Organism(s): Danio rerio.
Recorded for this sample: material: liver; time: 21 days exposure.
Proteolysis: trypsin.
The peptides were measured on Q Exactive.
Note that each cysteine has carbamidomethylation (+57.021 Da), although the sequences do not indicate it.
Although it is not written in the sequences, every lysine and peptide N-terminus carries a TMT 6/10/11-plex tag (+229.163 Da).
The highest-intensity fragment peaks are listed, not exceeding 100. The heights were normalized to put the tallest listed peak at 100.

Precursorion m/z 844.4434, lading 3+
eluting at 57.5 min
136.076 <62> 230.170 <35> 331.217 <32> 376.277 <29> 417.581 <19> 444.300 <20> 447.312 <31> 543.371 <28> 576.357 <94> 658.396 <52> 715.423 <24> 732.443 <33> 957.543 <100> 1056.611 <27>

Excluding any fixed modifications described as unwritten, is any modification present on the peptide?
Yes, deamidation on N4.

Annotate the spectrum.
y1 (376.277) | y2 (447.312) | y3 (576.357) | y5 (732.443) | b1 (331.217) | b2 (444.300) | b3 (543.371) | b4 (658.396) | b5 (715.423) | b7 (957.543) | b8 (1056.611) | imm. Y (136.076) | cleaved tag (230.170)

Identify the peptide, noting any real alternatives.
1. TIVN[Deamidated]GELVQSYSYDGVEAK - 0.99

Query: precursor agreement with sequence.
By calculation the m/z is 844.4476, which means an error of -4.9 ppm.

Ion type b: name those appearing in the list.
b1, b2, b3, b4, b5, b7 and b8.